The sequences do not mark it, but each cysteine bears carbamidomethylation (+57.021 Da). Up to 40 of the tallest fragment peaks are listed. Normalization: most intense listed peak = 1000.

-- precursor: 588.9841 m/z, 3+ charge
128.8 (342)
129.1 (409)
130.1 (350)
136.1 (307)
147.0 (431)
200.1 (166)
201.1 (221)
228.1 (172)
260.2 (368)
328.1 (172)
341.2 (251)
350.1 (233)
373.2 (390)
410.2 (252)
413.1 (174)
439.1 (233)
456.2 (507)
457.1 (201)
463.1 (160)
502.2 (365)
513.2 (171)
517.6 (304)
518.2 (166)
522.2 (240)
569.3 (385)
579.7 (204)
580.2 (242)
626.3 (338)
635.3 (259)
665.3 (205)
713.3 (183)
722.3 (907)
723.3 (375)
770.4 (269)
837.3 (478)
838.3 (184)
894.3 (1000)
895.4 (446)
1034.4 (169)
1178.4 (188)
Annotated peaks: 147.0 is y1, 260.2 is y2, 373.2 is y3, 502.2 is y4, 665.3 is y5, 722.3 is y6, 837.3 is y7, 894.3 is y8, 228.1 is b2, 341.2 is b3, 456.2 is b4, 569.3 is b5, 626.3 is b6, 713.3 is b7, 770.4 is b8, 522.2 is b11++, 513.2 is b11-H2O++, 200.1 is a2, 518.2 is y10-NH3++ or y10-H2O++, 136.1 is immonium Y, 457.1 is b4 iso1, 723.3 is y6 iso1, 838.3 is y7 iso1, 895.4 is y8 iso1
Plausible peptides:
- KVLDIGSGTGDGYELLK, confident
Mods: none | Precursor mass error: -0.0 ppm | Share of listed intensity explained: 68% | Cleavages seen: 15 of 16 | Protein's organism: Trichodesmium erythraeum | Precursor neutral mass: 1763.930 Da | Termini: one end was not made by the enzyme | Stretches of unproven order: K1-V2

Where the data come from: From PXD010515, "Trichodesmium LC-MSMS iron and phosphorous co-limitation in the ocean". Sample origin: Trichodesmium erythraeum IMS101. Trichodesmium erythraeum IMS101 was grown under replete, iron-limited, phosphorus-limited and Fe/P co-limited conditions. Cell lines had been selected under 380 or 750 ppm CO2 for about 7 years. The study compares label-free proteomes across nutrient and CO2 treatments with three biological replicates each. Sample details: strain: IMS101. Digested with trypsin. Instrument for these spectra: Orbitrap Fusion. Expect fragment mass errors of up to 0.5 m/z.